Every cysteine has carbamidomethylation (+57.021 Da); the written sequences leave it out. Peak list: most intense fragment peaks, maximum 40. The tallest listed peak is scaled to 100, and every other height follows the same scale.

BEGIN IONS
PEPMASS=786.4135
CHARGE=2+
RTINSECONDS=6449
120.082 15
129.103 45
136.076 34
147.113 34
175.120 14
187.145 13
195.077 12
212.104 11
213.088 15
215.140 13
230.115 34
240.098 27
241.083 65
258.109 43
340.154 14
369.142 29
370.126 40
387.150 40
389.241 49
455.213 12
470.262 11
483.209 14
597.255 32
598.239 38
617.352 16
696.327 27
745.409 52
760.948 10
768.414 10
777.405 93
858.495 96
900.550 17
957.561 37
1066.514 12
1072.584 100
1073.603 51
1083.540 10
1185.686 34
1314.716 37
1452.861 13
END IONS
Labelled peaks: 1072.584 = y9, 858.495 = y7, 777.405 = prec-H2O++, 241.083 = b2-NH3, 745.409 = y6, 389.241 = y3, 129.103 = y1-H2O, 258.109 = b2, 387.150 = b3, 370.126 = b3-NH3, 598.239 = b5-NH3, 957.561 = y8, 1314.716 = y11, 230.115 = a2, 1185.686 = y10, 147.113 = y1, 597.255 = b5-H2O, 369.142 = b3-H2O, 240.098 = b2-H2O, 696.327 = b6-H2O, 617.352 = y5, 483.209 = b4-NH3, 1066.514 = b9-H2O, 470.262 = internal VIQE
Potential peptides:
#1 QEEIDVIQEVLEK (very strong)
Mods: none; Chemical formula: C68H114N16O26; Calculated mass: 1570.8090 Da; Precursor error: +2.2 ppm; Protein match: Midasin (MDN1, Q9NU22); Measured neutral mass: 1570.812 Da

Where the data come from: This sample is of Homo sapiens origin. Conditions of this sample: treatment: SP1 motif DNA; method: label-free; reduction/alkylation: TCEP and MMTS. Enzyme used for proteolysis: trypsin. How were the ions fragmented? By HCD.